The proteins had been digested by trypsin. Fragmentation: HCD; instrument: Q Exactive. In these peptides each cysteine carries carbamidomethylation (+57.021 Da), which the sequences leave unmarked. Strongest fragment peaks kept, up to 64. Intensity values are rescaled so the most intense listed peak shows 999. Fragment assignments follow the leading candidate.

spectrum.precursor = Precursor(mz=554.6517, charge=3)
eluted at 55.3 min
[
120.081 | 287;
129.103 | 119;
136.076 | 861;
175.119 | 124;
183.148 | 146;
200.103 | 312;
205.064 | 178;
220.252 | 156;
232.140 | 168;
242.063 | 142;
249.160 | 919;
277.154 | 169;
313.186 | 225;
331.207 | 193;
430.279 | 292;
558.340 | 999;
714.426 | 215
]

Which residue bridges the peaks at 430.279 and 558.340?
The difference is 128.061, which corresponds to glutamine (Q), residue mass 128.059.

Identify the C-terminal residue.
Arginine (R).

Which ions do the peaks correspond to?
  558.340 y5
  249.160 a2
  136.076 imm. Y
  200.103 int. AQ
  430.279 y4
  313.186 int. LAQ
  714.426 y7
  331.207 y3
  205.064 int. M[+15.9949]G
  277.154 b2
  232.140 y2
  175.119 y1

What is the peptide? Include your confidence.
YLAQIIVM[+15.9949]GVQVVGR 99%

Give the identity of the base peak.
m/z 558.340 is assigned as y5, that is, the last 5 residues (QVVGR), charge 1+.

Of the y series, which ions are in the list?
y1, y2, y3, y4, y5 and y7.

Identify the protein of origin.
Mitochondrial import inner membrane translocase subunit TIM16 (PAM16, Q9Y3D7), residues 4 to 18 (not unique: other genes encoding it, 1).

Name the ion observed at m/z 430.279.
m/z: 430.279 | Ion: y4 | Description: the last 4 residues (VVGR), charge 1+